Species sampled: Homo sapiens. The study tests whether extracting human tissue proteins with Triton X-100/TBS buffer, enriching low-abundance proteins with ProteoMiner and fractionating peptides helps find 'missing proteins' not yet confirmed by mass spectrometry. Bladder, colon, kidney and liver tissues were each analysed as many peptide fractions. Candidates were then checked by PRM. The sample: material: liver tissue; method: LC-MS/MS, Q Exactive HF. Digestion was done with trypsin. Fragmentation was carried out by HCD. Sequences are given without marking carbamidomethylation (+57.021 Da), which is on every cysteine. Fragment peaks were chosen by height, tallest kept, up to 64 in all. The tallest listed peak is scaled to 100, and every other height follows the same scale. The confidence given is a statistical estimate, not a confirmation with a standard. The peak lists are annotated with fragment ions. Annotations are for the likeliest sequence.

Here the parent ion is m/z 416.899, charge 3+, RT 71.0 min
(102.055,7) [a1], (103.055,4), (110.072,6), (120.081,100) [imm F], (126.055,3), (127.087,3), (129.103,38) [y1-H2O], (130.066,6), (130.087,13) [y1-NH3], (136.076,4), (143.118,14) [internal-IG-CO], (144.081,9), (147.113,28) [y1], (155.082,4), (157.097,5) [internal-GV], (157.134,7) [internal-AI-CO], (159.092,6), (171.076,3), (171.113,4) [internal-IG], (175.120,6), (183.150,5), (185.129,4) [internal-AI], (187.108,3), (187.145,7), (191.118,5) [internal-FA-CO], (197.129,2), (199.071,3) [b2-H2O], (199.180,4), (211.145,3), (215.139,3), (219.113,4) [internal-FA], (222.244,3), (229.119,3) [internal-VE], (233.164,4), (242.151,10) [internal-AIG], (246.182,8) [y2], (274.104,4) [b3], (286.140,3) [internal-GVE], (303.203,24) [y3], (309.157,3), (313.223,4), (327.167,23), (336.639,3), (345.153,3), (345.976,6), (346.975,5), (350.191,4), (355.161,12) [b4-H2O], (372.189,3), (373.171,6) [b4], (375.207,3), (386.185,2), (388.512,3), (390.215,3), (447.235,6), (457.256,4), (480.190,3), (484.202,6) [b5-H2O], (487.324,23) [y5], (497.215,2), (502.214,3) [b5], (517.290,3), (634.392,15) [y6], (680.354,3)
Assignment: ESGVELFAIGVK, high, 99%
Modified residues: none
Formula: C57H93N13O18
Backbone bonds with an ion: 8 of 11
Source protein: Collagen alpha-1(XIV) chain (COL14A1, Q05707)
Species: Homo sapiens
Observed mass: 1247.675 Da
Order not shown by the fragments: E1-G3, A8-I9